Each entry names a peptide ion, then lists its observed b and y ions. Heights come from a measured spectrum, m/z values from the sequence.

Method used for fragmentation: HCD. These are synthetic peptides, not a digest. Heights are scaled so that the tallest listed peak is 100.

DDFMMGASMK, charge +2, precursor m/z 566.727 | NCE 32
147.113 10 y(1)
231.061 32 b(2)
278.153 10 y(2)
365.185 19 y(3)
378.130 40 b(3)
436.222 6 y(4)
451.700 2 y(8)(2+)
493.244 56 y(5)
509.170 4 b(4)
624.284 100 y(6)
755.325 72 y(7)
902.393 27 y(8)
1017.420 1 y(9)

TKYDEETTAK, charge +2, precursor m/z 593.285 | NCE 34
147.113 23 y(1)
218.150 11 y(2)
230.150 25 b(2)
319.198 11 y(3)
393.213 6 b(3)
420.245 10 y(4)
542.761 14 y(9)(2+)
549.288 8 y(5)
678.330 9 y(6)
793.357 27 y(7)
956.421 100 y(8)

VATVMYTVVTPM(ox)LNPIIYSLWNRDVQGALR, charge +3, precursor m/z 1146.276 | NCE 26
171.113 3 b(2)
175.119 8 y(1)
272.160 13 b(3)
371.229 12 b(4)
502.269 13 b(5)
643.389 9 y(6)
665.333 9 b(6)
758.416 4 y(7)
766.380 13 b(7)
865.449 10 b(8)
914.517 4 y(8)
964.517 7 b(9)
1008.045 5 y(17)(2+)
1064.587 5 y(18)(2+)
1065.565 11 b(10)
1138.104 16 y(19)(2+)
1186.631 100 y(20)(2+)
1237.155 68 y(21)(2+)
1286.689 83 y(22)(2+)
1336.223 29 y(23)(2+)
1386.747 27 y(24)(2+)
1468.279 20 y(25)(2+)

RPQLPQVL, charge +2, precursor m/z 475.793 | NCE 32
132.102 15 y(1)
231.170 14 y(2)
248.156 5 b(4)(2+)
254.161 6 b(2)
296.682 11 b(5)(2+)
359.229 1 y(3)
360.711 4 b(6)(2+)
382.220 11 b(3)
410.245 2 b(7)(2+)
456.282 3 y(4)
495.304 74 b(4)
592.357 3 b(5)
720.415 100 b(6)
819.484 14 b(7)

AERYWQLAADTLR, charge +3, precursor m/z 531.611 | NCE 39
175.119 40 y(1)
201.087 7 b(2)
260.629 1 b(4)(2+)
288.203 9 y(2)
353.669 18 b(5)(2+)
357.188 25 b(3)
389.251 84 y(3)
417.698 12 b(6)(2+)
444.251 2 y(8)(2+)
474.240 3 b(7)(2+)
504.278 44 y(4)
509.759 1 b(8)(2+)
520.251 19 b(4)
575.315 94 y(5)
646.352 100 y(6)
653.315 1 b(11)(2+)
696.873 3 y(11)(2+)
706.331 30 b(5)
759.436 38 y(7)
834.389 50 b(6)
887.495 3 y(8)
947.473 6 b(7)
1018.510 1 b(8)

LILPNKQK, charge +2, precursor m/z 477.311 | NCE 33
147.113 7 y(1)
227.175 65 b(2)
259.158 1 y(4)(2+)
275.171 6 y(2)
307.685 19 y(5)(2+)
340.259 1 b(3)
364.227 22 y(6)(2+)
403.266 11 y(3)
420.769 1 y(7)(2+)
517.309 11 y(4)
614.362 100 y(5)
727.446 63 y(6)
840.530 6 y(7)

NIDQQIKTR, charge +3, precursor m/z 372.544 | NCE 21
175.119 2 y(1)
202.634 1 y(3)(2+)
228.134 5 b(2)
259.176 1 y(4)(2+)
276.167 5 y(2)
323.206 2 y(5)(2+)
343.161 1 b(3)
387.235 14 y(6)(2+)
404.262 5 y(3)
444.749 100 y(7)(2+)
501.291 13 y(8)(2+)
517.346 4 y(4)
645.404 5 y(5)
888.490 1 y(7)

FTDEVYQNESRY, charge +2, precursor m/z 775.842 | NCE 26
182.081 1 y(1)
249.123 23 b(2)
338.182 6 y(2)
364.150 17 b(3)
398.683 1 y(6)(2+)
425.214 18 y(3)
480.215 2 y(7)(2+)
493.193 40 b(4)
529.749 1 y(8)(2+)
554.257 11 y(4)
592.261 20 b(5)
594.270 1 y(9)(2+)
651.784 1 y(10)(2+)
668.300 34 y(5)
685.305 5 b(11)(2+)
702.307 2 y(11)(2+)
755.325 5 b(6)
796.358 40 y(6)
883.383 2 b(7)
959.422 100 y(7)
997.426 1 b(8)
1058.490 25 y(8)
1126.469 1 b(9)
1187.533 10 y(9)
1213.501 1 b(10)
1302.560 26 y(10)
1403.607 4 y(11)

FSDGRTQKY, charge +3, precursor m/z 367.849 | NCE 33
182.081 100 y(1)
235.108 9 b(2)
310.176 51 y(2)
376.706 59 y(6)(2+)
434.220 36 y(7)(2+)
477.736 64 y(8)(2+)
664.305 6 b(6)
752.405 66 y(6)
867.432 33 y(7)